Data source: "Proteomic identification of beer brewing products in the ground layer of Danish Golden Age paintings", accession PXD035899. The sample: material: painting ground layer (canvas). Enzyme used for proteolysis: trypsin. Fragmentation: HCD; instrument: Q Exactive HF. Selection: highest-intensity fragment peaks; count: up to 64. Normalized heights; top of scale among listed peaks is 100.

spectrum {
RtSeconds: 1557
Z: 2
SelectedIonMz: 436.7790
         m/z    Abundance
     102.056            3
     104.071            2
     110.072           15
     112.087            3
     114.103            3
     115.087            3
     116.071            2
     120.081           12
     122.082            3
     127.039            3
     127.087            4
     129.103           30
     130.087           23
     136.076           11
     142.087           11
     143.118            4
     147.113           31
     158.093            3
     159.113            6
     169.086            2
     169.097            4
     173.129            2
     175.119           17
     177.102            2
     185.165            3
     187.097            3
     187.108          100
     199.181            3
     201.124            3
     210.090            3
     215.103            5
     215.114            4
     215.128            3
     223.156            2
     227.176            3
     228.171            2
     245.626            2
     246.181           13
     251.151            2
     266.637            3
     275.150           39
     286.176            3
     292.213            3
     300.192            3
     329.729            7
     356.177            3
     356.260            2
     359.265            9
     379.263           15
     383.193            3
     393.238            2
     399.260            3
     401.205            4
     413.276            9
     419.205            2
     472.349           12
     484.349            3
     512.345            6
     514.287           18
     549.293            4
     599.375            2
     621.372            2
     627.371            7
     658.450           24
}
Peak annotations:
y1 +K	147.11
y2 +V	246.18
y3 +I	359.27
y4 +I	472.35
y5 +K[Carboxymethyl]	658.45
y5(2+)	329.73
y6(2+) +V	379.26
b2 +DV	215.10
b3 +K[Carboxymethyl]	401.21
b4 +I	514.29
b5 +I	627.37
y1-18	129.10
y1-17	130.09
y2-18	228.17
b3-18	383.19
a2	187.11
a5	599.38
int. II-28	199.18
int. II	227.18
int. VK[Carboxymethyl]	286.18
int. K[Carboxymethyl]I	300.19
int. VK[Carboxymethyl]I	399.26
int. K[Carboxymethyl]II	413.28
int. VK[Carboxymethyl]II	512.35
Putative peptide: DVK[Carboxymethyl]IIVK (likely, 75%) or none of these (unlikely, 25%)